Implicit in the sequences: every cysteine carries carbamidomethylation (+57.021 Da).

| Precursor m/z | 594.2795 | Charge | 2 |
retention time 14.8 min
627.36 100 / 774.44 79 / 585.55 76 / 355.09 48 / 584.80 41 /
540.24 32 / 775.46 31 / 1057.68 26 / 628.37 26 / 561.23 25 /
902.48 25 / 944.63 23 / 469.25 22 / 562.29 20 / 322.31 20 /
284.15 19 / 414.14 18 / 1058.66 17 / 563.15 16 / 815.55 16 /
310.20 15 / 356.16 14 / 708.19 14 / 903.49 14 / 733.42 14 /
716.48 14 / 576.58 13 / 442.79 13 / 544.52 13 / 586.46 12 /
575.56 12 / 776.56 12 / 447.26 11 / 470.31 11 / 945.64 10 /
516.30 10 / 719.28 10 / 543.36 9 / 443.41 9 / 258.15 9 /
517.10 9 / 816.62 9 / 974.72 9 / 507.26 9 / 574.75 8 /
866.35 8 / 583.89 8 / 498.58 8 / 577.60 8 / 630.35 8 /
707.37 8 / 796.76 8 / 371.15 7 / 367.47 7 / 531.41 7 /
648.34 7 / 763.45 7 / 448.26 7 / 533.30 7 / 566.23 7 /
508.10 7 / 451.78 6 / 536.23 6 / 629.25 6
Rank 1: VGEQFSAM[Oxidation]FR (very strong, 99%)
PTMs: oxidation on M8; Theoretical neutral mass: 1186.5441 Da; Precursor mass error: +0.3 ppm; Share of listed intensity explained: 49%; Source protein: Tubulin beta chain (LEL_07899, A0A162KFU7); Residues: 381-390; Neutral mass: 1186.544 Da; Order taken from the database: V1-G2, F9-R10
Ions assigned:
- 258.15: a(3)
- 322.31: y(2)
- 414.14: b(4)
- 451.78: y(7)++
- 469.25: y(3)
- 516.30: y(8)++
- 533.30: a(5)
- 540.24: y(4)
- 543.36: b(5)-H2O
- 561.23: b(5)
- 585.55: prec-H2O++
- 627.36: y(5)
- 628.37: y(5) 13C
- 630.35: b(6)-H2O
- 648.34: b(6)
- 719.28: b(7)
- 774.44: y(6)
- 775.46: y(6) 13C
- 866.35: b(8)
- 902.48: y(7)
- 903.49: y(7) 13C

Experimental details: Microbial isolates from water of two industrial radionuclide storage pools were cultured and identified by tandem mass spectrometry proteotyping (phylopeptidomics). Each isolate proteome was analysed to determine its taxonomy, with no experimental comparison between conditions. The digesting enzyme was trypsin. MS/MS acquired on LTQ Orbitrap. Fragment masses are of low resolution, good to about 0.5 m/z.